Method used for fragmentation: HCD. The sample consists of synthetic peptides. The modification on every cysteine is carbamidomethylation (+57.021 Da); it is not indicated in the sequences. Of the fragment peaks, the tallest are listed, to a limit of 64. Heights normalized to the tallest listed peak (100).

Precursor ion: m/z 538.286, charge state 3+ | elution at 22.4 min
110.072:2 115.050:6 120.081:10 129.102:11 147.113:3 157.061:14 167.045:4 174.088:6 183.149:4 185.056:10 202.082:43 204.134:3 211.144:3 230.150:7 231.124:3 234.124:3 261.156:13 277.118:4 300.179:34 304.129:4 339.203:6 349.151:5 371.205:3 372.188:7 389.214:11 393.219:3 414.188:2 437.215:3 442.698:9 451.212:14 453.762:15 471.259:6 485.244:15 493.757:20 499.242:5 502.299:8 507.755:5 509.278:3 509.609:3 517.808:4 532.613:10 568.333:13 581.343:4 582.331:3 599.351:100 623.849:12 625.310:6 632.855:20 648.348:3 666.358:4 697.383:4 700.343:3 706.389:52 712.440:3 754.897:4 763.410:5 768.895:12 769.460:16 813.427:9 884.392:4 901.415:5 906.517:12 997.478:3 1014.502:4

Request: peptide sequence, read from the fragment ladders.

A neutral mass of 1611.836 Da follows from the precursor at m/z 538.286 with charge 3+.

y ions: C-terminus first, starting mass water plus a proton (19.018):
y1 147.113: +128.095 = K
y2 204.134: +57.021 = G
y3 261.156: +57.022 = G
y4 389.214: +128.058 = Q
y5 502.299: +113.085 = L/I
y6 599.351: +97.052 = P
y7 712.440: +113.089 = L/I
y8 769.460: +57.020 = G
y9 906.517: +137.057 = H
From the last y ion up to MH+: 706.33 = residues not identified by this step

b series, N-terminal end first, starting from the mass of a proton (1.007):
b2 202.082: +201.075 = a gap (could be N + S, in either order)
b3 349.151: +147.069 = F
b? 901.415: +552.264 = residues not identified by this step
b? 1014.502: +113.087 = L/I

Given the precursor mass, the b ion at 349.151 and the y ion at 906.517 break bonds that are 358.18 apart: residues not identified by this step

So far the sequence reads {201.075}F{358.18}HGLPLQGGK, with masses in place of the unread parts. Each L may be isoleucine.

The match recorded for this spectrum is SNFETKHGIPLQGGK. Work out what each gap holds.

SN accounts for the 201.075 gap (calc. 201.075).
ETK accounts for the 358.18 gap (calc. 358.185).
Peptide mass: 1611.837 Da (calculated).

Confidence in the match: high, 99%
Peak identities:
147.113  y1
204.134  y2
261.156  y3
389.214  y4
502.299  y5
599.351  y6
300.179  y6 2+
712.440  y7
769.460  y8
906.517  y9
453.762  y9 2+
517.808  y10 2+
568.333  y11 2+
632.855  y12 2+
706.389  y13 2+
471.259  y13 3+
763.410  y14 2+
509.278  y14 3+
202.082  b2
349.151  b3
901.415  b8
451.212  b8 2+
1014.502  b9
507.755  b9 2+
129.102  y1-H2O
371.205  y4-H2O
372.188  y4-NH3
582.331  y6-NH3
623.849  y12-H2O 2+
697.383  y13-H2O 2+
754.897  y14-NH3 2+
185.056  b2-NH3
414.188  b7-NH3 2+
884.392  b8-NH3
442.698  b8-NH3 2+
997.478  b9-NH3
499.242  b9-NH3 2+
174.088  a2
532.613  p-NH3 3+
115.050  int GG
183.149  int IP-CO
211.144  int IP
230.150  int TK
277.118  int FE
339.203  int PLQ
110.072  Imm-H
120.081  Imm-F
509.609  y14 3+ isotope